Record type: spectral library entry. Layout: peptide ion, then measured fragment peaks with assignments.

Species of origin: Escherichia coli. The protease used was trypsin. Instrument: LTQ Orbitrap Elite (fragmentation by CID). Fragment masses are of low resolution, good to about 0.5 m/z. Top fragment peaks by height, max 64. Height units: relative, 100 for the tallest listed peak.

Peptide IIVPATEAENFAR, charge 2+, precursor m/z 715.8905
227.05/47 "b2"; 281.12/9
317.20/9; 318.21/8
326.06/24 "b3"; 327.09/7
329.22/9; 351.28/8
353.43/6; 393.24/7 "y3"
432.05/7; 433.18/10
453.04/7; 470.28/11
484.33/11; 496.30/6
507.41/11; 531.45/9
540.38/6; 541.29/11
553.16/32 "y10^2+"; 553.92/13
580.48/6; 585.32/7
594.26/6; 602.91/18 "y11^2+"
611.35/6; 615.31/7
630.40/7; 636.34/7 "y5"
645.27/21; 646.06/16
651.48/11; 667.35/8
670.29/8; 671.55/14
680.45/7; 686.39/10
688.42/11; 693.70/11
697.30/23; 698.13/37
699.24/22; 702.64/8
707.40/8; 708.33/8
731.54/6; 758.77/9
767.39/15 "a8"; 784.33/16
837.45/12; 838.44/8
855.66/43; 856.74/18
886.38/6; 887.93/7
937.50/11 "y8"; 939.51/12
940.40/7; 1105.56/100 "y10"
1106.63/64 "y10 iso1"; 1192.67/13
1204.46/15 "y11"; 1205.59/7 "y11 iso1"
Est. probability: 0.99

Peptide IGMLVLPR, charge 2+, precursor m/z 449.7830
171.04/12 "b2"; 175.07/6 "y1"
199.14/57; 200.08/10
201.04/32; 217.12/6
225.99/5; 227.18/48
228.18/5; 229.20/40
232.16/18; 245.16/8
256.96/12; 272.20/29 "y2"
294.94/5; 296.20/5
302.20/26 "b3"; 303.13/5
317.27/6; 331.13/27
332.21/12; 336.22/5
337.16/5; 342.25/50
351.31/9; 385.14/76 "y3"
386.20/15 "y3 iso1"; 387.21/29
388.19/5; 401.08/10
402.15/5; 405.18/7
413.14/17; 415.10/46 "b4"
416.33/15; 422.09/18
427.21/11; 430.33/5
432.22/14; 433.24/6
439.34/5; 441.27/6
444.26/26; 445.38/5
484.43/88 "y4"; 485.26/28 "y4 iso1"
486.42/14; 487.27/20
514.24/37 "b5"; 515.44/5 "b5 iso1"
557.24/5; 558.25/34
559.41/5; 568.43/27
597.30/27 "y5"; 598.44/14 "y5 iso1"
599.42/7; 627.47/18 "b6"
667.56/12; 671.33/29
672.33/100; 673.29/28
728.39/11 "y6"; 785.25/11 "y7"
Est. probability: 0.99

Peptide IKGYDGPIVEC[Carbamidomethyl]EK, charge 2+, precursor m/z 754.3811
242.15/14 "b2"; 255.04/9
257.15/7; 261.02/6
268.06/14; 281.05/7 "b3-H2O"
312.09/7; 314.09/7
324.21/8; 336.21/6
353.31/11; 364.19/7
374.23/7; 377.08/11
381.16/18; 396.22/10
423.15/19; 424.04/7
434.19/9 "a4"; 436.05/22 "y3"
464.18/7; 481.44/6
492.25/9; 494.30/6
498.28/6; 523.02/7
527.36/6; 547.19/12 "y4-H2O"
559.32/12 "b5-H2O"; 565.05/29 "y4"
566.20/11 "y4 iso1"; 575.22/6
577.16/78 "b5"; 578.31/15 "b5 iso1"
606.18/9 "a6"; 626.30/6
634.32/8 "b6"; 638.27/7
639.24/7; 640.11/7
664.41/15 "y5"; 692.32/12
694.40/12; 695.38/6
698.54/13; 726.63/7
736.50/48; 737.31/71
738.49/8; 744.96/8
745.83/16; 874.31/13 "y7"
931.24/100 "y8"; 932.44/39 "y8 iso1"
933.57/12; 943.47/19 "b9"
1046.27/21 "y9"; 1047.38/9 "y9 iso1"
1072.44/9 "b10"; 1073.38/12
1266.41/57 "y11"; 1267.50/25 "y11 iso1"
1268.34/19; 1361.50/6 "b12"
Est. probability: 0.99

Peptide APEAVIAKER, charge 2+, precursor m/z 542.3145
169.01/19 "b2"; 175.07/34 "y1"
197.10/9; 200.80/11
210.87/52; 226.97/28
228.94/16; 246.11/12
254.20/9; 258.12/10
270.13/10; 279.94/31 "b3-H2O"
298.01/50 "b3"; 299.09/9
303.10/14; 304.20/17
340.97/9 "a4"; 341.98/12
347.04/24; 354.22/18
368.95/29 "b4"; 371.18/12
397.35/11; 432.08/34 "y3"
439.18/9; 440.08/35
456.35/14; 460.15/26
468.09/33 "b5"; 482.14/11
487.32/14; 488.16/13
496.64/15; 503.09/64 "y4"
504.18/15 "y4 iso1"; 505.69/22
506.55/19; 509.95/13
511.46/14; 519.61/10
524.09/40; 525.08/46
532.85/18; 534.02/29
575.26/28; 581.27/9 "b6"
616.27/100 "y5"; 617.27/16 "y5 iso1"
625.01/10; 652.07/14
683.34/15; 684.28/12
695.18/11; 704.44/20
715.20/17 "y6"; 716.17/18
786.27/16 "y7"; 787.26/18
808.38/10; 815.40/11
856.24/33; 874.22/46
915.37/13 "y8"; 916.47/11
Est. probability: 0.99

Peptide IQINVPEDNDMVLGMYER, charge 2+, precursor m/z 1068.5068
326.98/3; 339.23/3
356.04/2; 409.23/4
437.18/2; 438.31/5
452.32/2 "b4-NH3"; 455.13/8
456.15/3; 467.26/7 "y3"
469.32/3 "b4"; 523.42/3
540.50/4; 550.26/3 "b5-H2O"
551.40/8 "b5-NH3"; 552.44/3 "b5-NH3 iso1"
568.27/26 "b5"; 569.17/6 "b5 iso1"
655.18/19 "y5"; 656.16/6 "y5 iso1"
664.46/2; 768.29/17 "y6"
769.40/6 "y6 iso1"; 770.35/2
785.14/2; 836.42/2
867.48/6 "y7"; 922.59/2
947.87/2; 948.57/2
998.64/4 "y8"; 999.39/2
1005.57/2 "b9-H2O"; 1011.16/2
1023.45/3 "b9"; 1050.43/3
1051.56/2; 1113.51/4 "y9"
1114.53/2 "y9 iso1"; 1174.73/2
1176.01/2; 1227.41/3 "y10"
1228.47/2 "y10 iso1"; 1269.59/3 "b11"
1342.39/3 "y11"; 1348.60/2
1351.76/2; 1352.53/2
1368.53/6 "b12"; 1369.68/5 "b12 iso1"
1447.82/2; 1481.62/6 "b13"
1482.95/3; 1551.60/3 "y13-NH3"
1568.52/100 "y13"; 1569.50/65 "y13 iso1"
1570.48/28; 1667.59/4 "y14"
1668.70/4 "y14 iso1"; 1669.83/4
1781.76/4 "y15"; 1782.73/6
1783.75/3; 1963.86/2
Est. probability: 0.90

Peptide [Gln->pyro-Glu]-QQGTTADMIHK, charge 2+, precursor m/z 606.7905
239.88/22 "b2"; 247.98/10
265.99/19 "y2-H2O"; 283.94/30 "y2"
293.06/9; 296.93/15 "b3"
346.01/8; 376.97/11
379.98/40 "b4-H2O"; 380.97/10
390.04/33; 397.09/15 "y3"
398.03/35 "b4"; 437.04/12
447.97/13; 460.11/8
463.04/40; 464.00/13
478.06/8; 480.98/65
482.07/12; 487.61/11
498.97/9; 508.19/17
517.07/12; 528.13/52 "y4"
529.14/12 "y4 iso1"; 530.05/21
531.53/12; 552.07/25 "b6-H2O"
566.88/9; 570.20/11 "b6"
578.02/12; 588.13/37
589.09/59; 589.93/9
594.17/28; 595.13/19
596.99/11; 598.02/100 "parent-H2O^2+"
598.85/9; 617.11/31
618.27/10; 625.15/8 "y5-H2O"
643.18/59 "y5"; 644.16/18 "y5 iso1"
660.20/12; 667.17/9 "b7-H2O"
681.97/10; 685.10/23 "b7"
686.17/9 "b7 iso1"; 696.21/9 "y6-H2O"
714.20/73 "y6"; 715.18/23 "y6 iso1"
722.44/17; 764.13/19
765.18/11; 815.29/85 "y7"
816.25/32; 835.22/11
851.29/10; 973.38/8 "y9"
1066.31/25 "b10"; 1067.34/14 "b10 iso1"
Est. probability: 0.99